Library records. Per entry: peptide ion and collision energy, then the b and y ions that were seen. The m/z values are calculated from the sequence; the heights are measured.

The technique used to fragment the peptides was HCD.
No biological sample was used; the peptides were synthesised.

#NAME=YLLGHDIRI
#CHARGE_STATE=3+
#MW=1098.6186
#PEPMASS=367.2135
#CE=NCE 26
132.102=10% y1, 327.190=56% y5^2, 355.701=67% y6^2, 401.287=29% y3, 412.243=100% y7^2
468.785=29% y8^2, 516.314=33% y4, 653.373=10% y5, 710.394=50% y6

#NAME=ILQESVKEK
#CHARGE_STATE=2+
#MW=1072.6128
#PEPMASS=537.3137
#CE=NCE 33
147.113=8% y1, 227.175=36% b2, 276.155=9% y2, 295.679=2% y5^2, 355.234=9% b3
404.250=24% y3, 424.230=20% y7^2, 464.261=1% b8^2, 480.772=41% y8^2, 484.277=2% b4
503.319=9% y4, 571.309=1% b5, 590.351=36% y5, 670.377=1% b6, 719.393=67% y6
847.452=100% y7, 927.515=3% b8, 960.536=40% y8

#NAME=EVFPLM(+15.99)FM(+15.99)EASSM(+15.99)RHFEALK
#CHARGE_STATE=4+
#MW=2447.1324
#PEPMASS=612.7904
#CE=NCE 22
147.113=1% y1, 229.118=8% b2, 376.187=1% b3, 523.578=1% y13^3, 572.601=3% y14^3
611.306=2% y10^2, 621.613=4% y15^3, 646.824=2% y11^2, 659.307=5% y16^3, 691.658=100% y17^3
711.346=3% y12^2, 740.681=38% y18^3, 784.863=1% y13^2, 858.398=3% y14^2, 931.915=1% y15^2

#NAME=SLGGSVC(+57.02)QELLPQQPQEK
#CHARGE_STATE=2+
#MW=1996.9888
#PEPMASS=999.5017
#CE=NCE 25
147.113=1% y1, 201.123=1% b2, 258.145=1% b3, 276.155=1% y2, 315.166=1% b4
402.198=1% b5, 404.214=1% y3, 501.267=28% y4, 629.325=4% y5, 661.297=1% b7
669.357=1% y11^2, 749.372=1% y12^2, 757.384=1% y6, 789.356=2% b8, 798.906=1% y13^2
842.422=1% y14^2, 854.437=100% y7, 870.933=1% y15^2, 899.444=6% y16^2, 918.399=4% b9
955.986=1% y17^2, 967.521=17% y8, 1031.483=9% b10, 1080.605=7% y9, 1144.567=19% b11
1209.647=6% y10, 1241.620=1% b12, 1337.706=4% y11, 1369.678=2% b13, 1497.737=15% y12
1596.805=1% y13, 1722.848=1% b16, 1797.880=1% y16

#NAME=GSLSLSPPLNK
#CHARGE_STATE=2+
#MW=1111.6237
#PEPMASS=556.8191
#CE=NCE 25
145.061=2% b2, 147.113=3% y1, 258.145=6% b3, 261.156=6% y2, 284.676=1% y5^2
328.192=1% y6^2, 345.177=19% b4, 374.240=1% y3, 384.734=1% y7^2, 428.250=1% y8^2
458.261=8% b5, 471.293=7% y4, 484.792=8% y9^2, 545.293=8% b6, 568.345=86% y5
642.346=1% b7, 655.377=100% y6, 739.398=1% b8, 768.461=31% y7, 852.483=2% b9
855.493=45% y8, 966.525=1% b10, 968.578=2% y9

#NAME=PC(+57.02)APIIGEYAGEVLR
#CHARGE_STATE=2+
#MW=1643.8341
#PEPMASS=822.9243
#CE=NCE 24
175.119=14% y1, 258.091=61% b2, 288.203=23% y2, 329.128=99% b3, 387.271=9% y3
539.265=26% b5, 652.349=44% b6, 658.864=23% y12^2, 694.383=25% y13^2, 807.436=14% y7
936.479=19% y8, 993.500=92% y9, 1106.584=31% y10, 1316.721=100% y12, 1387.758=24% y13

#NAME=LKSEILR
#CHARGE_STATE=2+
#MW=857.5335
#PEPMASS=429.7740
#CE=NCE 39
175.119=72% y1, 288.203=9% y2, 401.287=11% y3, 530.330=8% y4, 617.362=100% y5
745.457=13% y6

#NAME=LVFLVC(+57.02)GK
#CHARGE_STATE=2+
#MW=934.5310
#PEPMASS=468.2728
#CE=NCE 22
147.113=1% y1, 204.134=1% y2, 213.160=44% b2, 360.228=8% b3, 362.197=14% y6^2
364.165=5% y3, 411.731=3% y7^2, 463.233=15% y4, 473.312=2% b4, 576.317=14% y5
723.386=100% y6, 822.454=6% y7

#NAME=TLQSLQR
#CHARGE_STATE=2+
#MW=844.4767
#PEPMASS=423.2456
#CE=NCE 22
175.119=3% y1, 215.139=32% b2, 303.178=4% y2, 316.180=15% y5^2, 343.198=4% b3
372.722=6% y6^2, 416.262=4% y3, 430.230=1% b4, 503.294=33% y4, 543.314=1% b5
631.352=100% y5, 671.372=1% b6, 744.436=2% y6

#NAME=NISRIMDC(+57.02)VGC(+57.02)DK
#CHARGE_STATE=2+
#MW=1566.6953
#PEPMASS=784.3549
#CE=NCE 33
147.113=56% y1, 228.134=21% b2, 262.140=49% y2, 422.170=32% y3, 471.267=6% b4
479.192=100% y4, 578.260=15% y5, 670.791=20% y11^2, 715.392=29% b6, 738.291=64% y6
830.419=100% b7, 853.318=11% y7, 984.358=9% y8, 990.450=40% b8, 1089.518=46% b9
1146.539=34% b10, 1421.597=31% b12

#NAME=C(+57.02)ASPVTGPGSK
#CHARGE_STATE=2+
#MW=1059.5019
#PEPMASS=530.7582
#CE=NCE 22
147.113=2% y1, 232.075=71% b2, 234.145=1% y2, 319.107=71% b3, 371.708=10% y8^2
388.219=4% y4, 415.224=18% y9^2, 416.160=1% b4, 445.241=10% y5, 515.228=6% b5
546.288=17% y6, 616.276=4% b6, 645.357=4% y7, 673.297=2% b7, 742.409=100% y8
829.441=90% y9, 900.479=6% y10, 914.404=1% b10